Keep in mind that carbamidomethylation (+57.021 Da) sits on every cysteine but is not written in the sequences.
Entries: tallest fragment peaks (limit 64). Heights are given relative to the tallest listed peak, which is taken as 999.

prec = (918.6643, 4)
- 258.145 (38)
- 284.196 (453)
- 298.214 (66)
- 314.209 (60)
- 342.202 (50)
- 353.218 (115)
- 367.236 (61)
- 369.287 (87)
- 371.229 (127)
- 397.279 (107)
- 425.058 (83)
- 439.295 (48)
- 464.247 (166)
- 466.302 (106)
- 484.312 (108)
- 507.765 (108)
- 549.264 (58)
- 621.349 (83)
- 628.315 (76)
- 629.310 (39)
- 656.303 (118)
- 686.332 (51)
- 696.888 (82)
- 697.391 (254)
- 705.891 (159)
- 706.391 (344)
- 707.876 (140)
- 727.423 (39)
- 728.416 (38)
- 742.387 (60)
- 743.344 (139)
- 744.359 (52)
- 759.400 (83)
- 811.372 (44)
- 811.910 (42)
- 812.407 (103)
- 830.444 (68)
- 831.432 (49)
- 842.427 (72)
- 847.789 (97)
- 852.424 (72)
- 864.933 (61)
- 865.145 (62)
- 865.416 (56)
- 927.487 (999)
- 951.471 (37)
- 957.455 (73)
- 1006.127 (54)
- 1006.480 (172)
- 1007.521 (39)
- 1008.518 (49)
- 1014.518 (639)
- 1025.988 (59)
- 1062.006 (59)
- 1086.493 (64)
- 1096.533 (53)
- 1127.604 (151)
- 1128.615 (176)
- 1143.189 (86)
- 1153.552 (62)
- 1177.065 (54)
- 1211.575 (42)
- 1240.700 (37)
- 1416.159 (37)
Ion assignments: y5 = 549.264, a5 = 628.315, b5 = 656.303, y6 = 686.332, y7 = 743.344, y15^2 = 811.372, b14^2 = 811.910, y8 = 842.427, y9 = 957.455, y29^3 = 1006.127, b19^2 = 1025.988, y10 = 1086.493, b23-NH3^2 = 1211.575
Top candidate: FLEEHPGGEEVLREQAGGDATESFEDVGHSTDAR [0.90]
Modified residues: none
Monoisotopic mass: 3670.6408 Da
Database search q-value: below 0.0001
From protein: Cytochrome b5 (cyb5a, Q7T341)
Protein's organism: Danio rerio
Observed mass: 3670.628 Da
Residues whose order the peaks leave open: F1-H5, P6-E14, Q15-D19, A20-F24, S30-R34

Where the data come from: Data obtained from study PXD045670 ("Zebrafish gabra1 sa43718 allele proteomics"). Sample: Danio rerio. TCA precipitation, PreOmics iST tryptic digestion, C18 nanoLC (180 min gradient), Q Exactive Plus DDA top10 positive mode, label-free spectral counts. Proteolysis was carried out with trypsin.